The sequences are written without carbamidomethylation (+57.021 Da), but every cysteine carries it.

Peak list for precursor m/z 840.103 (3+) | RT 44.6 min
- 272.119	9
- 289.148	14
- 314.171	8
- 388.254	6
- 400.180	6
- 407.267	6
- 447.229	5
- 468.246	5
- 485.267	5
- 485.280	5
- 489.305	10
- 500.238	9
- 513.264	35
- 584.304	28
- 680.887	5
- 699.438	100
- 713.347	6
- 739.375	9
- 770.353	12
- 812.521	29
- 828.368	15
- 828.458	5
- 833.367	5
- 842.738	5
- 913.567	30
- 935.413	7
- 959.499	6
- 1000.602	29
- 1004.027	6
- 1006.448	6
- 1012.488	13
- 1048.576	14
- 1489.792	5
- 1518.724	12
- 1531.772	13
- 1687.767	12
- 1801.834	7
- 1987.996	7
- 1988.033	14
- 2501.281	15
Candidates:
- AEAQLAEDAIFGSNTSTLPITGLAK	99%
Modified residues: none
Elemental formula: C110H180N28O39
Share of listed intensity explained: 69%
Bond coverage: 13 of 24
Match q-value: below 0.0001
Precursor neutral mass: 2517.287 Da
Order not shown by the fragments: A1-A3, A9-I10, F11-T15, P19-I20, G22-K25
Peaks accounted for: b3 at 272.119, internal-LAE at 314.171, y4 at 388.254, b4 at 400.180, a5 at 485.267, y5 at 489.305, b5 at 513.264, b6 at 584.304, y7 at 699.438, b7 at 713.347, y8 at 812.521, b8 at 828.368, y9 at 913.567, y19-NH3²⁺ at 959.499, y10 at 1000.602, b10 at 1012.488, y15-NH3 at 1489.792, b15 at 1518.724, b18-H2O at 1801.834, y20-H2O at 1988.033

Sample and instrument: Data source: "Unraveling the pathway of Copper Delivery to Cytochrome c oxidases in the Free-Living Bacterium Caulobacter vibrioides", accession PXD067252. Taxon: Caulobacter vibrioides NA1000. The sample: strain: NA1000; material: whole cells. Proteolytic enzyme: trypsin. Measured on timsTOF Pro.